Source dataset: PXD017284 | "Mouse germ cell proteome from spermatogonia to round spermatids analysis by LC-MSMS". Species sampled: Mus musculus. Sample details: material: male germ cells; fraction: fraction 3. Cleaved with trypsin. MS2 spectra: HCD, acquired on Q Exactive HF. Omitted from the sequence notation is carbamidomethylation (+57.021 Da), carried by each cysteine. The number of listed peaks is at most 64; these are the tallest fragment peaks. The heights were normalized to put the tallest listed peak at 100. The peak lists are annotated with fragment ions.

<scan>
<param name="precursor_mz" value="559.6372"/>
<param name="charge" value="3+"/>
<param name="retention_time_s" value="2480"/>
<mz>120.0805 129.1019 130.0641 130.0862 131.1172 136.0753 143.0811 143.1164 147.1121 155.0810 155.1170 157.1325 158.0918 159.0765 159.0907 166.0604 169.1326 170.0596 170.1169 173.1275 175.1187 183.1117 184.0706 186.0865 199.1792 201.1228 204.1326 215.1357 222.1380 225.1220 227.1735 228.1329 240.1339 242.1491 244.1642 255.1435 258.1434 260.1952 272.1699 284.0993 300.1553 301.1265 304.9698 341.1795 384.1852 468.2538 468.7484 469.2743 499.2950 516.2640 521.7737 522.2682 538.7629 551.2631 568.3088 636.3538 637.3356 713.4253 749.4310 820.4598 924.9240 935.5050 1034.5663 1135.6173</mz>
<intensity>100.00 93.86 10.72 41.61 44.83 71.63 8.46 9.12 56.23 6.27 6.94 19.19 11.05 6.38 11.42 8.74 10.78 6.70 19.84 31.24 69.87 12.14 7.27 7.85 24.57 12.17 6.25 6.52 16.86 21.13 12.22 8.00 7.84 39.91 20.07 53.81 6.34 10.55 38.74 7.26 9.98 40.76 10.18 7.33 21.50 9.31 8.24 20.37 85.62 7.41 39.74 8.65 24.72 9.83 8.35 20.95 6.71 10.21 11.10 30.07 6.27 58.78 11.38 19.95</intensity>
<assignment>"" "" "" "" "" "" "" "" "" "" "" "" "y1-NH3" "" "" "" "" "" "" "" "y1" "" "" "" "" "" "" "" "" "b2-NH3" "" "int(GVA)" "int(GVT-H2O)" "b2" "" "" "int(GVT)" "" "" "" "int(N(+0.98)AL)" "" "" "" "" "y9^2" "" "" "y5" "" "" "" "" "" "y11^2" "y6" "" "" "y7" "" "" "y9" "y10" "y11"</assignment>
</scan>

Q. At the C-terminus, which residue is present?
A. The residue is arginine (R).

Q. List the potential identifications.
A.
1) LQGSGVTVN(+0.98)ALHPGVAR | 99%

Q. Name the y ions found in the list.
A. y1, y5, y6, y7, y9, y10 and y11.